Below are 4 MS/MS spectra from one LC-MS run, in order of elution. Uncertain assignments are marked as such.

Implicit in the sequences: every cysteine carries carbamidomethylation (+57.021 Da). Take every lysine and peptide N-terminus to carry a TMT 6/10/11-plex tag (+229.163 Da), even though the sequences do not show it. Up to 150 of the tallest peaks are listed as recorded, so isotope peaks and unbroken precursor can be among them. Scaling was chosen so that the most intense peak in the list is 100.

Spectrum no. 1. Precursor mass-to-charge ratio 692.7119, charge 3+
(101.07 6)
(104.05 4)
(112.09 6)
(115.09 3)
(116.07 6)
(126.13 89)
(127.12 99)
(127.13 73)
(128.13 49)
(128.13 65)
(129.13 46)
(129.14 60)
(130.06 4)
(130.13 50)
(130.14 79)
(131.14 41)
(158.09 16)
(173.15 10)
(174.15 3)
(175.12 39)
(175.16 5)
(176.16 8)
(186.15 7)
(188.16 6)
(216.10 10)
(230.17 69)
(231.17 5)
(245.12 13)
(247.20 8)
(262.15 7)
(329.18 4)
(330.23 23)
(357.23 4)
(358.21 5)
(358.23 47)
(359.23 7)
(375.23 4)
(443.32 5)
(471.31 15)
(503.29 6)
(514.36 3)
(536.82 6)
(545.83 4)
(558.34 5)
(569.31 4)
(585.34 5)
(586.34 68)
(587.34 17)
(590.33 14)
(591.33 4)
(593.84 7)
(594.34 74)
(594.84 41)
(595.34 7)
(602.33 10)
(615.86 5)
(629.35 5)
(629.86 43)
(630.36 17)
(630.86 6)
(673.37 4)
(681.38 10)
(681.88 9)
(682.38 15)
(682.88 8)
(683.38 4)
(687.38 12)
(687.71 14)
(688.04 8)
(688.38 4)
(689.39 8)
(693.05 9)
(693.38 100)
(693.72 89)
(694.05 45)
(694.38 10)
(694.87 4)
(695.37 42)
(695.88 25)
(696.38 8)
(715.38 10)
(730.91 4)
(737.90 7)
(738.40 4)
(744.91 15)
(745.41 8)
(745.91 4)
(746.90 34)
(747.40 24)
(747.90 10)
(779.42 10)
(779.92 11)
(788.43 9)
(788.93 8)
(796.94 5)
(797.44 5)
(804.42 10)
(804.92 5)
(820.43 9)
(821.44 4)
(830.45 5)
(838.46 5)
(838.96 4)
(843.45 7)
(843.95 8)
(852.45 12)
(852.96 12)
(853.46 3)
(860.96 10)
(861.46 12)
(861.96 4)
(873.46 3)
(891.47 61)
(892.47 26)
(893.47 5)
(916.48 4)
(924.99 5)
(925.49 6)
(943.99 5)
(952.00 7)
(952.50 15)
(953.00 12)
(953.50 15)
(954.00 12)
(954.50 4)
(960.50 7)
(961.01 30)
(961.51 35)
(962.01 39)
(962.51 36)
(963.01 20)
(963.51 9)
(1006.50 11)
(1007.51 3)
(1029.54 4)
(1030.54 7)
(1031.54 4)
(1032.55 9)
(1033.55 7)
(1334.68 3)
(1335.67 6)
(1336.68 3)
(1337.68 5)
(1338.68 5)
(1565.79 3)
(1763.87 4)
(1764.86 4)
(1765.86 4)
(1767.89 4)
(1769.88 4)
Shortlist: {"QLDEKD[Dehydrated]AM[Oxidation]VSQLSR": 0.80}
Assignments:
127.12	tag reporter
126.13	tag reporter
130.14	tag reporter
127.13	tag reporter
230.17	intact tag
586.34	b3
128.13	tag reporter
129.14	tag reporter
130.13	tag reporter
128.13	tag reporter
358.23	b1
129.13	tag reporter
131.14	tag reporter
175.12	y1
330.23	a1
587.34	b3 M+1
158.09	y1-NH3
682.38	y10++ M+2
471.31	b2
590.33	y5
245.12	y2-NH3
681.38	y10++
602.33	int DEK
715.38	b4
681.88	y10++ M+1
682.88	y10++ M+3
689.39	y6
262.15	y2
359.23	b1 M+1
112.09	imm. R-NH3
536.82	b5++
101.07	imm. Q
503.29	y4
231.17	intact tag M+1
443.32	a2
358.21	y3-NH3
585.34	b6++
558.34	a3
357.23	y3-H2O
569.31	b3-NH3
375.23	y3
329.18	int SQL
104.05	imm. M
591.33	y5 M+1

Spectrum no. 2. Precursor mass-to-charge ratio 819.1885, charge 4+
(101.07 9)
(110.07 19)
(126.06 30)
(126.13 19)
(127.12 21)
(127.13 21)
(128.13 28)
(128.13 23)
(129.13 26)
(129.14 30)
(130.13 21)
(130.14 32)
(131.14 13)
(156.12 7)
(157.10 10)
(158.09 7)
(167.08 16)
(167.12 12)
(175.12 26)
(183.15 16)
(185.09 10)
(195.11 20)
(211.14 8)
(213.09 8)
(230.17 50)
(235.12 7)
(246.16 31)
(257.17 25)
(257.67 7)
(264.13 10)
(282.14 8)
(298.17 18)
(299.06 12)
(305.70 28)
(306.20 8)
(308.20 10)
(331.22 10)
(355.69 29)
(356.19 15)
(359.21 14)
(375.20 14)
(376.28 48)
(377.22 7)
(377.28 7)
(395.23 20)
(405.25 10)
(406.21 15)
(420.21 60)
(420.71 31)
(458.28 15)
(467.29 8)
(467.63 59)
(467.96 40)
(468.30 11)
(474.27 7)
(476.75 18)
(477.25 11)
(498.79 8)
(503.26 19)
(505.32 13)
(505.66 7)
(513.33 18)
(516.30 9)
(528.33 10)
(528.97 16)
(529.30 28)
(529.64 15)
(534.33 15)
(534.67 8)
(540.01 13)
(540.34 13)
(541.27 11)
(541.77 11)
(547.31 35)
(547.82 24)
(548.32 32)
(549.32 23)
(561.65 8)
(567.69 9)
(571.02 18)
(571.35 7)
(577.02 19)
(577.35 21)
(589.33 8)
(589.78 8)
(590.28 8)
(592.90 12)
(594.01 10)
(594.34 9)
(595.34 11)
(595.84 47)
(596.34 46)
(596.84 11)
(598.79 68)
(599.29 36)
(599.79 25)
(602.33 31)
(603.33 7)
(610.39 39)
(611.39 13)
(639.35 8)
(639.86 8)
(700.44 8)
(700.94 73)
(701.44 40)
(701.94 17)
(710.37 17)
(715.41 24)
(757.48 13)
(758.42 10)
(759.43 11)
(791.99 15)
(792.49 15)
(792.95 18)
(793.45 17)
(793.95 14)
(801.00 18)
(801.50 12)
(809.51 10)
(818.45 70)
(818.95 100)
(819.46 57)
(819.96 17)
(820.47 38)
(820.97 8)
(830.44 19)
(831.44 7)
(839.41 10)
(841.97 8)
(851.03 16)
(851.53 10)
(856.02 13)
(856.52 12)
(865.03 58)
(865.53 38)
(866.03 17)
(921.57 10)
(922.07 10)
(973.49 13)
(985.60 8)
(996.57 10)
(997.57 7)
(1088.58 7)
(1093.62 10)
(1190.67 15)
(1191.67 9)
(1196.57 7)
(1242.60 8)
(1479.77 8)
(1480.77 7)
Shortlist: {"EVHDELEDLPSPPPPLSPPPTTSPHK at M+2": 0.99}
Modifications: only the fixed ones
Calculated monoisotopic mass: 3270.7178 Da
Cleavages seen: 16 of 25
Protein match: Gephyrin (Gphn, Q8BUV3)
Residues: 178-203
Assignments:
598.79	b8++
420.21	b5++
230.17	intact tag
376.28	y1
595.84	y9++
596.34	y9++ M+1
610.39	y3
599.29	b8++ M+1
547.31	y8++
130.14	tag reporter
548.32	y8++ M+2
420.71	b5++ M+1
129.14	tag reporter
355.69	b4++
529.30	y13+++ M+1
305.70	y3++
128.13	tag reporter
129.13	tag reporter
257.17	y2++
599.79	b8++ M+2
547.82	y8++ M+1
128.13	tag reporter
130.13	tag reporter
127.13	tag reporter
127.12	tag reporter
395.23	int LPSP
126.13	tag reporter
110.07	imm. H
298.17	b3++
476.75	b6++
792.95	y13++
513.33	y2
710.37	b4
793.45	y13++ M+1
528.97	y13+++
356.19	b4++ M+1
529.64	y13+++ M+2
1190.67	y9
458.28	b2
359.21	b1
793.95	y13++ M+2
131.14	tag reporter
611.39	y3 M+1
595.34	b3
477.25	b6++ M+1
541.77	b7++ M+1
596.84	y9++ M+2
541.27	b7++
331.22	a1
405.25	int PPPL
264.13	int PSP-H2O
308.20	int PPL
1093.62	y8
996.57	y7
839.41	b5
1191.67	y9 M+1
498.79	y7++
306.20	y3++ M+1
639.86	y10++ M+1
590.28	b8-H2O++ M+1
589.78	b8-H2O++
282.14	int PSP
639.35	y10++
589.33	int PPPPLS
1196.57	b8
257.67	y2++ M+1
377.28	y1 M+1
997.57	y7 M+1

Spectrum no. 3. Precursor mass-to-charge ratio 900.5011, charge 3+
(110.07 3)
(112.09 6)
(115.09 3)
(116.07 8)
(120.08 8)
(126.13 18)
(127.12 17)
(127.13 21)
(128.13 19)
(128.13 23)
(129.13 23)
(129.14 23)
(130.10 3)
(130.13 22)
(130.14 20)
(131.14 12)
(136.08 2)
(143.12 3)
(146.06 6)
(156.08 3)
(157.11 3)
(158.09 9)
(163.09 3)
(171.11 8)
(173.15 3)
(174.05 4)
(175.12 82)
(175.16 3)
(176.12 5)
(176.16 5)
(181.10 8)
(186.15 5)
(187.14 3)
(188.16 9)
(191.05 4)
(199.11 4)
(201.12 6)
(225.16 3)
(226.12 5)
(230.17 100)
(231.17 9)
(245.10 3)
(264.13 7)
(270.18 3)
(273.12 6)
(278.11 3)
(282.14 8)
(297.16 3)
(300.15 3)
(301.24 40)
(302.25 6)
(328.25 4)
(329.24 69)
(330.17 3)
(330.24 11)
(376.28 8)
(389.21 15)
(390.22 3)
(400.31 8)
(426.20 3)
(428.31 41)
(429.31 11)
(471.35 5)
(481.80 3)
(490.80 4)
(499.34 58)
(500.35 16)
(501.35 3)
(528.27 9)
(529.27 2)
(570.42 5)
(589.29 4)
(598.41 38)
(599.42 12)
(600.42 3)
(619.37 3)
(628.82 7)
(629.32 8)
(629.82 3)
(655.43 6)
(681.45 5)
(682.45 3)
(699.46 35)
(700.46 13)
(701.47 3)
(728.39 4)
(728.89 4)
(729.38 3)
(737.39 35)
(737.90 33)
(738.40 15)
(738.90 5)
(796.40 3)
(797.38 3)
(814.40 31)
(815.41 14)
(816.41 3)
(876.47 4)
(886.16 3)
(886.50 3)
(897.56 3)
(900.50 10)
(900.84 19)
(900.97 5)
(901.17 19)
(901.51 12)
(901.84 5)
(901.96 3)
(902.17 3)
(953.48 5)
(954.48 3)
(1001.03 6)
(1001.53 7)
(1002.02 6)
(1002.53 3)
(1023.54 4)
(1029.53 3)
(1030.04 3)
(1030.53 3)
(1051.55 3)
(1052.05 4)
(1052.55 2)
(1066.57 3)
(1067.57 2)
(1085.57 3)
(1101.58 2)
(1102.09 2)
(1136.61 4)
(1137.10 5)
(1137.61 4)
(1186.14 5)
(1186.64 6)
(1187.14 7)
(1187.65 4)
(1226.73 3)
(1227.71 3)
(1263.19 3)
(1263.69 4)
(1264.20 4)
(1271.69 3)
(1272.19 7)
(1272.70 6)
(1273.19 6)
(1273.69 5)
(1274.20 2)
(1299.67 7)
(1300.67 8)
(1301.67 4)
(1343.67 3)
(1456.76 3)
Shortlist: {"VVAVTPTTLDLSW[Trp->Kynurenin]LRPQAEVDR": 0.85}
Modifications: oxidation to kynurenine on W13
Calculated monoisotopic mass: 2698.4857 Da
Cleavages seen: 11 of 21
Assignments:
230.17	intact tag
175.12	y1
329.24	b1
499.34	b3
428.31	b2
301.24	a1
598.41	b4
699.46	b5
737.39	y12++
737.90	y12++ M+1
814.40	y7
128.13	tag reporter
129.13	tag reporter
129.14	tag reporter
130.13	tag reporter
127.13	tag reporter
130.14	tag reporter
900.84	parent+++ M+1
901.17	parent+++ M+2
128.13	tag reporter
126.13	tag reporter
127.12	tag reporter
500.35	b3 M+1
738.40	y12++ M+2
389.21	y3
815.41	y7 M+1
700.46	b5 M+1
599.42	b4 M+1
131.14	tag reporter
901.51	parent+++ M+3
330.24	b1 M+1
429.31	b2 M+1
900.50	parent+++
528.27	int PTTLD
158.09	y1-NH3
231.17	intact tag M+1
282.14	int TPT-H2O
171.11	int VA
400.31	a2
181.10	int TP-H2O
629.32	y10-NH3++ M+1
1001.53	y17++ M+1
628.82	y10-NH3++
1187.14	y21++ M+2
1186.64	y21++ M+1
273.12	y2-NH3
201.12	int VT
302.25	a1 M+1
1002.02	y17++ M+2
1001.03	y17++
112.09	imm. R-NH3
738.90	y12++ M+3
1186.14	y21++
471.35	a3
570.42	a4
226.12	int PQ
1137.10	y20++ M+1
681.45	b5-H2O
176.12	y1 M+1
953.48	y8-NH3
1137.61	y20++ M+2
199.11	int TP
1136.61	y20++
1187.65	y21++ M+3
589.29	y5
1263.69	b21++ M+1
1264.20	b21++ M+2
728.39	y12-H2O++
728.89	y12-H2O++ M+1
1052.05	y18++ M+1
796.40	y7-H2O
1066.57	y9-NH3
278.11	int SW[Trp->Kynurenin]
897.56	b7
816.41	y7 M+2
143.12	int VA-CO
1343.67	y11-NH3
629.82	y10-NH3++ M+2
701.47	b5 M+2
600.42	b4 M+2
1226.73	b10
297.16	int PQA
390.22	y3 M+1
426.20	int PQAE
270.18	int VAV
1002.53	y17++ M+3
729.38	y12-H2O++ M+2
501.35	b3 M+2
1456.76	y12-NH3
1263.19	b21++
330.17	int TLD
797.38	y7-NH3
1051.55	y18++
157.11	y1-H2O
954.48	y8-NH3 M+1
300.15	int TPT
682.45	b5-H2O M+1
1052.55	y18++ M+2
529.27	int PTTLD M+1
1067.57	y9-NH3 M+1

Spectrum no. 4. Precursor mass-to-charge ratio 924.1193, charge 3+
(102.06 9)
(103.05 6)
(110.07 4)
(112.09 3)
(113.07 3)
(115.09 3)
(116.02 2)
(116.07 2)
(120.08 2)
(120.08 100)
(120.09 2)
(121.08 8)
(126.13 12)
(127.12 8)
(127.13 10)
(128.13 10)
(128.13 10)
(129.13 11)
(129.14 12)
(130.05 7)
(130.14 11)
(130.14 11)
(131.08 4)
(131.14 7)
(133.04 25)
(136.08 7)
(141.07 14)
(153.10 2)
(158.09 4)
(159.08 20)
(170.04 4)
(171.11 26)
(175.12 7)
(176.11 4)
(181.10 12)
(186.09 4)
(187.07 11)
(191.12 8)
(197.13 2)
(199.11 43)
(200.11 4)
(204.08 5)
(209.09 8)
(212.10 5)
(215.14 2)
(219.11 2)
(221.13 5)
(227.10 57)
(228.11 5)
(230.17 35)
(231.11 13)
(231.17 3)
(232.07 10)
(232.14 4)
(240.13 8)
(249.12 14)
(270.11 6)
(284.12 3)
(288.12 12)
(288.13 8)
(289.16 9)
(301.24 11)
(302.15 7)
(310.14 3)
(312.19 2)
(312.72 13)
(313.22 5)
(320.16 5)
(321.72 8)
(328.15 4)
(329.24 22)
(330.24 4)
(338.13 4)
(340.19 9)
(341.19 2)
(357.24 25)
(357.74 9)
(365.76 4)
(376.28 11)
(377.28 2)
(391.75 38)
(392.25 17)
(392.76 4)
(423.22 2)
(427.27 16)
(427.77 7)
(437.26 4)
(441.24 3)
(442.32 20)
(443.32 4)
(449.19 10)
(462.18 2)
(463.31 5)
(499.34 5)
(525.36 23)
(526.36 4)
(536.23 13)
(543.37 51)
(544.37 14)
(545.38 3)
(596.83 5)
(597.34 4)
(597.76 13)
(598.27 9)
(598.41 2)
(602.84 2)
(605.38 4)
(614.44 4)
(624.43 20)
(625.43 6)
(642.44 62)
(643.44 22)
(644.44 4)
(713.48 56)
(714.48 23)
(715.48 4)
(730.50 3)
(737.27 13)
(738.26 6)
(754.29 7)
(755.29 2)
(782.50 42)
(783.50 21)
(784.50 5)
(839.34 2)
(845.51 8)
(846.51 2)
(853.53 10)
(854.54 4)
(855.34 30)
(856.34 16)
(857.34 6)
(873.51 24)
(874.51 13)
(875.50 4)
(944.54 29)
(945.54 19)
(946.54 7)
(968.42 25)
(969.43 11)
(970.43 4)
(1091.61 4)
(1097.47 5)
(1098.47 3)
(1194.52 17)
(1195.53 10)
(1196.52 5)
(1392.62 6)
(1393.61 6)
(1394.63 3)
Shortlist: {"VLTVACAFTGEPTPEITW[Dioxidation]SCGGR": 0.90}
Modifications: dioxidation on W18
Calculated monoisotopic mass: 2769.3305 Da
Cleavages seen: 19 of 22
Protein match: Titin (Ttn, A2ASS6)
Residues: 35134-35156
Assignments:
120.08	imm. F
642.44	b4
227.10	int EP
713.48	b5
543.37	b3
199.11	int PT
230.17	intact tag
855.34	y7
944.54	b7
171.11	int VA
968.42	y8
133.04	imm. C(cam)
873.51	b6
525.36	b3-H2O
714.48	b5 M+1
643.44	b4 M+1
329.24	b1
159.08	int TG
624.43	b4-H2O
442.32	b2
945.54	b7 M+1
1194.52	y10
856.34	y7 M+1
249.12	int FT
544.37	b3 M+1
141.07	int TG-H2O
874.51	b6 M+1
536.23	y5
737.27	y6-NH3
231.11	int FT-H2O
597.76	y10++
288.12	int TGE
126.13	tag reporter
129.14	tag reporter
181.10	int PT-H2O
130.14	tag reporter
187.07	int GE
130.14	tag reporter
129.13	tag reporter
969.43	y8 M+1
301.24	a1
1195.53	y10 M+1
127.13	tag reporter
128.13	tag reporter
449.19	y4
128.13	tag reporter
232.07	int AC
102.06	imm. E
289.16	y3
598.27	y10++ M+1
340.19	int PEI
121.08	imm. F M+1
845.51	a6
127.12	tag reporter
209.09	int EP-H2O
191.12	int AF-CO
754.29	y6
302.15	int AFT-H2O
175.12	y1
131.14	tag reporter
946.54	b7 M+2
1392.62	y12
738.26	y6-NH3 M+1
270.11	int TGE-H2O
857.34	y7 M+2
625.43	b4-H2O M+1
221.13	int FT-CO
1196.52	y10 M+2
320.16	int AFT
228.11	int EP M+1
204.08	int AC-CO
1097.47	y9
526.36	b3-H2O M+1
970.43	y8 M+2
614.44	a4
158.09	y1-NH3
715.48	b5 M+2
1091.61	b8
875.50	b6 M+2
644.44	b4 M+2
443.32	b2 M+1
328.15	int EPT
330.24	b1 M+1
232.14	y2
200.11	int PT M+1
131.08	int TG-CO
545.38	b3 M+2
1098.47	y9 M+1
310.14	int EPT-H2O
231.17	intact tag M+1
112.09	imm. R-NH3
284.12	int GEP
441.24	int TPEI
219.11	int AF
341.19	int PEI M+1
846.51	a6 M+1
215.14	int LT
197.13	int LT-H2O
755.29	y6 M+1

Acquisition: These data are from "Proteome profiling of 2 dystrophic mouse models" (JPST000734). The sample was prepared from Mus musculus. The sample: strain: C57BL/6 background; material: tibialis anterior muscle; health: mixed: healthy and Duchenne muscular dystrophy models; multiplexed genotypes: wild type, mdx, mdx52 (3 mice each); fraction: IEF fraction 52. The sample was digested using trypsin. Fragmentation: HCD; instrument: Q Exactive.